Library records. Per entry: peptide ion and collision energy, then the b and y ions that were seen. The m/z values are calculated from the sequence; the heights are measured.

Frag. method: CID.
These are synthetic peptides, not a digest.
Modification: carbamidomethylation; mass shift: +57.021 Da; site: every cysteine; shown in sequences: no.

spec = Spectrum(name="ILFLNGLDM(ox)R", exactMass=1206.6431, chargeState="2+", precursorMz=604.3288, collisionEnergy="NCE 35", ms2=[
    (175.119, 9, "y1"),
    (227.175, 267, "b2"),
    (304.147, 2, "y5^2"),
    (322.154, 256, "y2"),
    (361.169, 22, "y6^2"),
    (374.244, 417, "b3"),
    (417.711, 7, "y7^2"),
    (437.181, 342, "y3"),
    (487.328, 247, "b4"),
    (491.245, 824, "y8^2"),
    (547.787, 152, "y9^2"),
    (550.265, 115, "y4"),
    (607.287, 7, "y5"),
    (658.392, 34, "b6"),
    (721.330, 940, "y6"),
    (771.476, 90, "b7"),
    (834.414, 462, "y7"),
    (886.503, 159, "b8"),
    (981.482, 999, "y8"),
    (1033.539, 24, "b9"),
    (1094.566, 26, "y9")
])

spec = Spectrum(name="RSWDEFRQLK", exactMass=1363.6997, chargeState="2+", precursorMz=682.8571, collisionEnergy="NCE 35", ms2=[
    (244.140, 14, "b2"),
    (260.197, 3, "y2"),
    (337.648, 4, "b5^2"),
    (388.255, 23, "y3"),
    (410.737, 11, "y6^2"),
    (411.182, 4, "b6^2"),
    (430.220, 13, "b3"),
    (468.251, 6, "y7^2"),
    (489.233, 50, "b7^2"),
    (544.357, 16, "y4"),
    (545.247, 564, "b4"),
    (553.262, 83, "b8^2"),
    (561.291, 20, "y8^2"),
    (604.807, 19, "y9^2"),
    (674.289, 999, "b5"),
    (691.425, 124, "y5"),
    (820.468, 408, "y6"),
    (821.358, 173, "b6"),
    (935.495, 45, "y7"),
    (977.459, 25, "b7"),
    (1105.517, 4, "b8"),
    (1121.574, 20, "y8"),
    (1208.606, 34, "y9"),
    (1218.601, 5, "b9")
])

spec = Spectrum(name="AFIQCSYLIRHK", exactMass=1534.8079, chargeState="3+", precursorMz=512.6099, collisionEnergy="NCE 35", ms2=[
    (219.113, 107, "b2"),
    (277.182, 1, "y4^2"),
    (284.172, 2, "y2"),
    (332.197, 37, "b3"),
    (333.724, 1, "y5^2"),
    (415.256, 1, "y6^2"),
    (440.273, 123, "y3"),
    (458.772, 9, "y7^2"),
    (460.255, 6, "b4"),
    (538.787, 85, "y8^2"),
    (553.357, 1, "y4"),
    (602.816, 241, "y9^2"),
    (620.286, 2, "b5"),
    (659.358, 999, "y10^2"),
    (666.441, 3, "y5"),
    (695.358, 16, "b11^2"),
    (707.318, 2, "b6"),
    (732.893, 29, "y11^2"),
    (870.381, 1, "b7"),
    (983.466, 1, "b8")
])

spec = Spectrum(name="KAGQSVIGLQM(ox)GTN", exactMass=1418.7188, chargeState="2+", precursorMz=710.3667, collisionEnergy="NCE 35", ms2=[
    (200.139, 2, "b2"),
    (234.108, 6, "y2"),
    (257.161, 9, "b3"),
    (291.130, 16, "y3"),
    (371.216, 4, "b8^2"),
    (385.219, 36, "b4"),
    (438.165, 107, "y4"),
    (472.251, 29, "b5"),
    (565.305, 50, "b11^2"),
    (566.224, 323, "y5"),
    (571.320, 390, "b6"),
    (593.816, 35, "b12^2"),
    (644.340, 118, "b13^2"),
    (679.308, 84, "y6"),
    (684.404, 999, "b7"),
    (736.329, 362, "y7"),
    (741.425, 76, "b8"),
    (849.413, 340, "y8"),
    (854.509, 589, "b9"),
    (948.482, 35, "y9"),
    (982.568, 334, "b10"),
    (1035.514, 44, "y10"),
    (1129.603, 110, "b11"),
    (1163.573, 10, "y11"),
    (1186.625, 22, "b12"),
    (1220.594, 28, "y12"),
    (1287.673, 3, "b13"),
    (1291.631, 5, "y13")
])

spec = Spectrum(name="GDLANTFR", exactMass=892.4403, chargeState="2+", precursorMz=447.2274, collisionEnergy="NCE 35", ms2=[
    (173.056, 32, "b2"),
    (175.119, 98, "y1"),
    (269.143, 4, "y4^2"),
    (286.140, 266, "b3"),
    (322.187, 156, "y2"),
    (357.177, 377, "b4"),
    (361.203, 702, "y6^2"),
    (418.717, 44, "y7^2"),
    (423.235, 241, "y3"),
    (471.220, 87, "b5"),
    (537.278, 999, "y4"),
    (572.267, 65, "b6"),
    (608.315, 726, "y5"),
    (719.336, 29, "b7"),
    (721.399, 123, "y6")
])

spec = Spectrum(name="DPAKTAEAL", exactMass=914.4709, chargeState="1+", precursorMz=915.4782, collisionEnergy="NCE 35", ms2=[
    (284.124, 14, "b3"),
    (332.182, 1, "y3"),
    (403.219, 1, "y4"),
    (412.219, 52, "b4"),
    (504.266, 8, "y5"),
    (513.267, 39, "b5"),
    (584.304, 75, "b6"),
    (632.361, 90, "y6"),
    (703.398, 86, "y7"),
    (713.346, 272, "b7"),
    (784.384, 538, "b8"),
    (800.451, 999, "y8")
])